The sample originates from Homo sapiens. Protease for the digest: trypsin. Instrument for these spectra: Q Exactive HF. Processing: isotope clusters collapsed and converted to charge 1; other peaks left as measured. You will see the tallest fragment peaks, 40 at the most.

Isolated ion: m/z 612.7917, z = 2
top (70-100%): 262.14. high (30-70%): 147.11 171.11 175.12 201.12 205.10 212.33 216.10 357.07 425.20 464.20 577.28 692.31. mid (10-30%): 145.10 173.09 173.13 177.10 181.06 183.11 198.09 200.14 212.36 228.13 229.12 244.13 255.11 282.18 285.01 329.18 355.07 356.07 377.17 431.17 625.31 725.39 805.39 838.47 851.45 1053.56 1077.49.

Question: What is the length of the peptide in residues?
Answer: 11 residues.

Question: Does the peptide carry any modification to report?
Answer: No modification to report.

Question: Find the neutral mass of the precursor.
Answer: It comes to 1223.569 Da, via (m/z − 1.00728) × 2.

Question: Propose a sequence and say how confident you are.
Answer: FGTNIDLSDDK, probability 99%

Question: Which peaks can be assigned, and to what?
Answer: 147.11 is y(1), 177.10 is a(2), 205.10 is b(2), 244.13 is y(2)-H2O, 262.14 is y(2), 329.18 is internal TNI, 377.17 is y(3), 431.17 is internal DLSD, 464.20 is y(4), 577.28 is y(5), 692.31 is y(6), 805.39 is y(7)

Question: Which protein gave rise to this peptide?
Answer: Lysine-specific demethylase 6A (KDM6A, O15550), residues 1084 to 1094.